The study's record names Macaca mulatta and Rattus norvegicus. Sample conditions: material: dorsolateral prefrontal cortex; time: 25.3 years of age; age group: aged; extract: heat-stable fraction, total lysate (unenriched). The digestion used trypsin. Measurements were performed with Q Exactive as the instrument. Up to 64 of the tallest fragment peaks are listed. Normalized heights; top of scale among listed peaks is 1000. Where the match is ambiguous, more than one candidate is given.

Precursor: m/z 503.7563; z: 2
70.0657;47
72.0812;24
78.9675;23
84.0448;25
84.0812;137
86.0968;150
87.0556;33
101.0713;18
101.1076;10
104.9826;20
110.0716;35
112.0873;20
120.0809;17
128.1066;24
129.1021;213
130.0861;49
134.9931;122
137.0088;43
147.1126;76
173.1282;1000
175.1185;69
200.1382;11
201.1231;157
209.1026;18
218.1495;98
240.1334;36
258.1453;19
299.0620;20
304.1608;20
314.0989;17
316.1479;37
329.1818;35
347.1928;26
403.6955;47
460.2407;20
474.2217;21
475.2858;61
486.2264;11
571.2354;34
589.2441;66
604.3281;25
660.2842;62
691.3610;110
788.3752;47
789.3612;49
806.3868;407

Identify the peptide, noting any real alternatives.
1) SIDSEKEAK 0.99

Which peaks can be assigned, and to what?
y1 at 147.1126; y2 at 218.1495; y3 at 347.1928; y4 at 475.2858; y5 at 604.3281; y6 at 691.3610; y7 at 806.3868; y7++ at 403.6955; y8++ at 460.2407; b2 at 201.1231; b3 at 316.1479; b7 at 789.3612; y1-H2O at 129.1021; y1-NH3 at 130.0861; y2-H2O at 200.1382; y3-H2O at 329.1818; y7-H2O at 788.3752; a2 at 173.1282; int(EK-H2O) at 240.1334; int(EK) at 258.1453; int(SEKE) at 474.2217; Imm-E-H2O at 84.0448; Imm-K-NH3 at 84.0812; Imm-L/I at 86.0968; Imm-K at 101.1076

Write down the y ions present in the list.
y1, y2, y3, y4, y5, y6, y7 and y8.

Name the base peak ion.
The signal at m/z 173.1282 is annotated a2: the first 2 residues (SI), charge 1+, minus CO.

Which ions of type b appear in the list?
b2, b3 and b7.

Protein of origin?
Secretogranin-3 (Scg3, P47868, Rattus norvegicus), residues 289 to 297 (not unique: other genes encoding it, 2).